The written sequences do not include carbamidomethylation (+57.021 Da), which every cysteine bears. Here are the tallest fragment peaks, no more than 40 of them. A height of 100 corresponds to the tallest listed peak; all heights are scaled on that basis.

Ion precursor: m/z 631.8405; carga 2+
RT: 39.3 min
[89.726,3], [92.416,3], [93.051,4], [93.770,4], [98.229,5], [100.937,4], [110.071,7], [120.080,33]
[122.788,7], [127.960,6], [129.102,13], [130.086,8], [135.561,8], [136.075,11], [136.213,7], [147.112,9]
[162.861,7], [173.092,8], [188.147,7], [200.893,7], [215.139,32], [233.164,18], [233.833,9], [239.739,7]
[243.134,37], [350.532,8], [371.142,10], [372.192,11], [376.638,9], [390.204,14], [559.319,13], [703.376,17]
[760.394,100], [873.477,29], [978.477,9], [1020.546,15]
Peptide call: EIFLGGSPSLSR
Reliability: strong
Close rivals: n/a
Modified residues: none
Molecular formula: C56H91N15O18
Theoretical neutral mass: 1261.6667 Da
Mass error: -0.2 ppm
Matched intensity: 60%
Backbone bonds with an ion: 5 of 11
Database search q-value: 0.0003
Neutral mass: 1261.666 Da
Stretches of unproven order: E1-I2, G6-S7, P8-R12
Interpreted peaks:
[89.726,3] ?, [92.416,3] ?, [93.051,4] ?, [93.770,4] ?, [98.229,5] ?, [100.937,4] ?, [110.071,7] ?, [120.080,33] immonium F
[122.788,7] ?, [127.960,6] ?, [129.102,13] ?, [130.086,8] ?, [135.561,8] ?, [136.075,11] ?, [136.213,7] ?, [147.112,9] ?
[162.861,7] ?, [173.092,8] ?, [188.147,7] ?, [200.893,7] ?, [215.139,32] a2, [233.164,18] ?, [233.833,9] ?, [239.739,7] ?
[243.134,37] b2, [350.532,8] ?, [371.142,10] ?, [372.192,11] b3-H2O, [376.638,9] ?, [390.204,14] b3, [559.319,13] y5, [703.376,17] y7
[760.394,100] y8, [873.477,29] y9, [978.477,9] ?, [1020.546,15] y10

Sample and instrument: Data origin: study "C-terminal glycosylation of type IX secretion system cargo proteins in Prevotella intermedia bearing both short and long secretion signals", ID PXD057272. The sample under study is from Prevotella intermedia ATCC 25611 = DSM 20706. The sample: strain: ATCC 25611; medium: brain-heart infusion and tryptic soy broth with hemin, vitamin K and cysteine; time: 24 h growth. Proteins were subjected to digestion with trypsin. Mass spectrometer used: Orbitrap Fusion Lumos.